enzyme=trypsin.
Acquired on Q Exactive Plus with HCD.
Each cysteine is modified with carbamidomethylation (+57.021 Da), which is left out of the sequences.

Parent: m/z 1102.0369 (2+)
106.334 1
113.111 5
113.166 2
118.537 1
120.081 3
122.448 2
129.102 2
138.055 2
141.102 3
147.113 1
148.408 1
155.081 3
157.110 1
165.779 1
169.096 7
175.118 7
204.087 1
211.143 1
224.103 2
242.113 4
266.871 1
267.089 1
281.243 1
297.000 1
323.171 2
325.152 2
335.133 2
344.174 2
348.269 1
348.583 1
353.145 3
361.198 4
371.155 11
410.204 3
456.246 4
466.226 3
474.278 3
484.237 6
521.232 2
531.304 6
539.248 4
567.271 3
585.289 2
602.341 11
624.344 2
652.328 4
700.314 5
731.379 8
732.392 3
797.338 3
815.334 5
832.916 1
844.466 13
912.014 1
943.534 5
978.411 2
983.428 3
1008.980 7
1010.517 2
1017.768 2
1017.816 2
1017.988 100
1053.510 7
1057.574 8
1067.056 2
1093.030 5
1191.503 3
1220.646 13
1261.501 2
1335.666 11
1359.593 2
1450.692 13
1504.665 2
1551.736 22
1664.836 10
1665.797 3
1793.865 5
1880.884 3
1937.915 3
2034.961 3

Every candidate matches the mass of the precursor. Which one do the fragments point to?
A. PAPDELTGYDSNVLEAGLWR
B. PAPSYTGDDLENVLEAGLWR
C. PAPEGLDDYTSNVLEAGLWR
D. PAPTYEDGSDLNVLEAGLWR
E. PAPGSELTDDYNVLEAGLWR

Candidate E.

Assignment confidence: 99%
Annotated peaks:
1017.988  y18^2
1551.736  y13
844.466  y7
1220.646  y10
1450.692  y12
1335.666  y11
602.341  y5
371.155  internal-PGSE
1664.836  y14
1057.574  y9
731.379  y6
169.096  b2
175.118  y1
1053.510  y19^2
1008.980  y18-18^2
531.304  y4
484.237  internal-PGSEL
1093.030  precursor-18^2
943.534  y8
1793.865  y15
456.246  internal-NVLE
361.198  y2
652.328  b7
242.113  internal-PGS
539.248  b6
1937.915  y17
983.428  b10
155.081  internal-PG
2034.961  y18
141.102  a2
410.204  b5
474.278  y3
1880.884  y16
585.289  internal-PGSELT
521.232  b6-18
1359.593  b13
224.103  internal-PGS-18
323.171  b4
344.174  y2-17
832.916  y14^2